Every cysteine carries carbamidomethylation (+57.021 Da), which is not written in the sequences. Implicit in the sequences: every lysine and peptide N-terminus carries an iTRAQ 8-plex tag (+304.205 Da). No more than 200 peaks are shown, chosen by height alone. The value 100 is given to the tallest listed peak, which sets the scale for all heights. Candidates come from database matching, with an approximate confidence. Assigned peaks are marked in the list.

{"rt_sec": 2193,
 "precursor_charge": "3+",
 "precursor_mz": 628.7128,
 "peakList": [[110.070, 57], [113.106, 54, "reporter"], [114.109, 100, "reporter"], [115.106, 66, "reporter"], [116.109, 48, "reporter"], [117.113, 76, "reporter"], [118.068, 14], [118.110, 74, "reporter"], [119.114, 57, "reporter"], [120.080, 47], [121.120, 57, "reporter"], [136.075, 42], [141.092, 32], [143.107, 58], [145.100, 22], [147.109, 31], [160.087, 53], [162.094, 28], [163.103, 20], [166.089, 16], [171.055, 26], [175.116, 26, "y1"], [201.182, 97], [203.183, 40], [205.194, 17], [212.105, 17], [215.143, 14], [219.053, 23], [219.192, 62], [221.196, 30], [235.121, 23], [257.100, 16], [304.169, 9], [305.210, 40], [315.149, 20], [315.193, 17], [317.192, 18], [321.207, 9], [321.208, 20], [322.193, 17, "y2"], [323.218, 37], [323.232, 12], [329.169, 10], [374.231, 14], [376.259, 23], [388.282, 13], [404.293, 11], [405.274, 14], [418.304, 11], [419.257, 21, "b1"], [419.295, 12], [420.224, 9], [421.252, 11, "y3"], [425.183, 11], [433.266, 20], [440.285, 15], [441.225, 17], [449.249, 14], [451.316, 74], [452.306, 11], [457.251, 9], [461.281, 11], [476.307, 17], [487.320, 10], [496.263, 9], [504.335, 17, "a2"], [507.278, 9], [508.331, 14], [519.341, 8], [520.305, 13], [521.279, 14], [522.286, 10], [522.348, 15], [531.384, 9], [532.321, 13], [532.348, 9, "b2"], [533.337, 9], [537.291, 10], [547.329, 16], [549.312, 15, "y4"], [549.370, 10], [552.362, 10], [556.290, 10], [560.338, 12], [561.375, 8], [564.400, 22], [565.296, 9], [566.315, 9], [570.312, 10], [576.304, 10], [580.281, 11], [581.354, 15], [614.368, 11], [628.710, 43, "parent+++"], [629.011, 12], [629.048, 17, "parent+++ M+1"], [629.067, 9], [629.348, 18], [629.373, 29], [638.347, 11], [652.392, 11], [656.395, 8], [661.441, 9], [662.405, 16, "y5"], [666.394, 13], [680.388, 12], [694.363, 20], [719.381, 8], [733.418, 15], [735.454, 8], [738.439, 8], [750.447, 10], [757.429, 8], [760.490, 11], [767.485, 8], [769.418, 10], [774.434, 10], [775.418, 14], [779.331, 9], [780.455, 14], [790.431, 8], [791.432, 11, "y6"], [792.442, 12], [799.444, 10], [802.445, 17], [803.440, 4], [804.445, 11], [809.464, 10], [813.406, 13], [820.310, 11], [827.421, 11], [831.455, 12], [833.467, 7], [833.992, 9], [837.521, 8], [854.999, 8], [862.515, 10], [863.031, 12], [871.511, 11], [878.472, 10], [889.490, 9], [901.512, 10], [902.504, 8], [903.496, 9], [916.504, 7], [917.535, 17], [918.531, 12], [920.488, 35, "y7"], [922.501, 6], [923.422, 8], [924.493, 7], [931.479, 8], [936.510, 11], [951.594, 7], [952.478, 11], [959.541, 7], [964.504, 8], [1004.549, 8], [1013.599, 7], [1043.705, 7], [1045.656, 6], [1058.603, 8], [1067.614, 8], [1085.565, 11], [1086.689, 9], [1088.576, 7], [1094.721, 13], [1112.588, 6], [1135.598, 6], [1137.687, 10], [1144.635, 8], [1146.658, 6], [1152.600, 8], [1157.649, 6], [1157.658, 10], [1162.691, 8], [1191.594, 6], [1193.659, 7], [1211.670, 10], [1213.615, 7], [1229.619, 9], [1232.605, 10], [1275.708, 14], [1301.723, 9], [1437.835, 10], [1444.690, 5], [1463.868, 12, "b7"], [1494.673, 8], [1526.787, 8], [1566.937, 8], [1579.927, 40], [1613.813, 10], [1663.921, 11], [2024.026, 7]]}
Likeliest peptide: NLKEELQVFR [good]
Mods: only the fixed ones
Formula: C71[13C]14H142N22[15N]2O23
Monoisotopic mass: 1883.1090 Da
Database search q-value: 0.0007
Protein match: pre-mRNA 3' end processing protein WDR33 (Wdr33, Q8K4P0)
Protein's organism: Mus musculus
Neutral mass: 1883.117 Da
Residues the ladder does not order: none

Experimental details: organism=Mus musculus. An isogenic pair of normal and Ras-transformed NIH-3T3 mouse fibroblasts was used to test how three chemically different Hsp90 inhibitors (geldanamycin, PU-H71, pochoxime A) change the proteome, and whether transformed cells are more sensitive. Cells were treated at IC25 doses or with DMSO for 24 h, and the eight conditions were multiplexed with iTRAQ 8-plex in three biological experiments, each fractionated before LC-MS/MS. Recorded for this sample: material: cultured fibroblast cells; time: 24 h treatment; medium: DMEM with 10% fetal bovine serum; mixed in run: normal NIH-3T3 and Ras-transformed NIH-3T3 cells treated with vehicle (DMSO), geldanamycin, PU-H71 or pochoxime A. For digestion, trypsin was used. Measurements were performed with TripleTOF 5600 as the instrument.